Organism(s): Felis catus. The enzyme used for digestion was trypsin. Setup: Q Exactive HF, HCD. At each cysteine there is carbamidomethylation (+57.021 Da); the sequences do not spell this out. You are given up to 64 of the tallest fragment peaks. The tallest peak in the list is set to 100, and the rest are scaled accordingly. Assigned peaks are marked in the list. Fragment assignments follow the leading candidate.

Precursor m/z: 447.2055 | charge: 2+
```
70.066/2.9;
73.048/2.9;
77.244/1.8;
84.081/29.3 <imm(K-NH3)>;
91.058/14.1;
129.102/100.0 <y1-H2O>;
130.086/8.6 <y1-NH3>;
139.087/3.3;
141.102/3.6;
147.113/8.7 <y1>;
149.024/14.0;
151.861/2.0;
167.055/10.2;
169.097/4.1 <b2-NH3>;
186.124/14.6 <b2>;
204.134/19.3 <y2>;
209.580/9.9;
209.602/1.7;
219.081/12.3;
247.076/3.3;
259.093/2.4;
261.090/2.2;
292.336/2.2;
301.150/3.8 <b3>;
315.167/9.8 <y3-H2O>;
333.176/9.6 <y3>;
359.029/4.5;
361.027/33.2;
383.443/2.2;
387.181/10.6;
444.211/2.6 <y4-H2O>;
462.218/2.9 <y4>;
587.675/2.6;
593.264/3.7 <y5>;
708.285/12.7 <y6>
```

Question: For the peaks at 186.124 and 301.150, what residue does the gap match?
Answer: The observed gap, 115.026, agrees with the residue mass of aspartate (D), 115.027.

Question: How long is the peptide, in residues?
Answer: Residue count: 8.

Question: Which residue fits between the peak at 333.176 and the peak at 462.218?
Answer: The two peaks differ by 129.042; this matches glutamate (E), residue mass 129.043.

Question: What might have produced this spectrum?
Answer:
1. GKDMEEGK [confident]

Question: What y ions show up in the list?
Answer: y1, y2, y3, y4, y5 and y6.

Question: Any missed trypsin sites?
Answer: Missed sites: 1, after K2.

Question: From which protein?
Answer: Neural cell adhesion molecule 1 (NCAM1, A0ABI7ZJP6), residues 767 to 774; it is shared, with other genes numbering 1.

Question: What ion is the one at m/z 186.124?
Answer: The annotation at m/z 186.124 is b2, which stands for the first 2 residues (GK), charge 1+.